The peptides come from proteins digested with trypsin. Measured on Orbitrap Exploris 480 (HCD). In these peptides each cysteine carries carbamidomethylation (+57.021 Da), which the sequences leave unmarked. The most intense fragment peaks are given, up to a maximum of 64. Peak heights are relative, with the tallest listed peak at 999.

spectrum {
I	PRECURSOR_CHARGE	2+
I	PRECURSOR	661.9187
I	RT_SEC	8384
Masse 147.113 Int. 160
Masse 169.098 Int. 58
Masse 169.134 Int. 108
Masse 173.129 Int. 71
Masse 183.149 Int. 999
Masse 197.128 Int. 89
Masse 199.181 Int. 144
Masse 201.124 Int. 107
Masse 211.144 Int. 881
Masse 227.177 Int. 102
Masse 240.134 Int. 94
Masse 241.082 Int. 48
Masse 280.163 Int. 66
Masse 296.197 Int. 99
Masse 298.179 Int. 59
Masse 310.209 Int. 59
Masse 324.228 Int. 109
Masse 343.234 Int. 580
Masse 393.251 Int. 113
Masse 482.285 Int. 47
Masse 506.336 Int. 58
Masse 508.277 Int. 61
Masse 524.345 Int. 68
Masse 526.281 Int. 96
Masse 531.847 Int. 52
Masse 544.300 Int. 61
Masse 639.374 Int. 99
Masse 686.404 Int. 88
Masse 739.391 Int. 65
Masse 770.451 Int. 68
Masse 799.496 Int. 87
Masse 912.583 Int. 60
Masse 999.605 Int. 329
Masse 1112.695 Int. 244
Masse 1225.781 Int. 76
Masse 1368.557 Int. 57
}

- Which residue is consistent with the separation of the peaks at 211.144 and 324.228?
  The spacing of 113.084 matches leucine or isoleucine (L/I), whose residue mass is 113.084.

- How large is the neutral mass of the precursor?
  Result 1321.823 Da; calc: (m/z − 1.00728) × 2.

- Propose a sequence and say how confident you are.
  PLLSLIETLPVK
Probability correct: 99%
Also possible: none found

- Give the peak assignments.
  m/z 147.11: y1
m/z 169.13: internal PV-CO
m/z 173.13: internal LS-CO
m/z 183.15: a2
m/z 197.13: internal PV
m/z 199.18: internal LL-CO
m/z 201.12: internal LS
m/z 211.14: b2
m/z 227.18: internal LL
m/z 324.23: b3
m/z 343.23: y3
m/z 393.25: b4-H2O
m/z 506.34: b5-H2O
m/z 524.35: b5
m/z 686.40: y6
m/z 799.50: y7
m/z 912.58: y8
m/z 999.61: y9
m/z 1112.70: y10
m/z 1225.78: y11

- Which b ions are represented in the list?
  b2, b3 and b5.

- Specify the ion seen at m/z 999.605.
  You are looking at y9 at m/z 999.605, which corresponds to the last 9 residues (SLIETLPVK), charge 1+.

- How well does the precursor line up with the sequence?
  Computed m/z 661.9183, giving +0.6 ppm error.

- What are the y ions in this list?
  y1, y3, y6, y7, y8, y9, y10 and y11.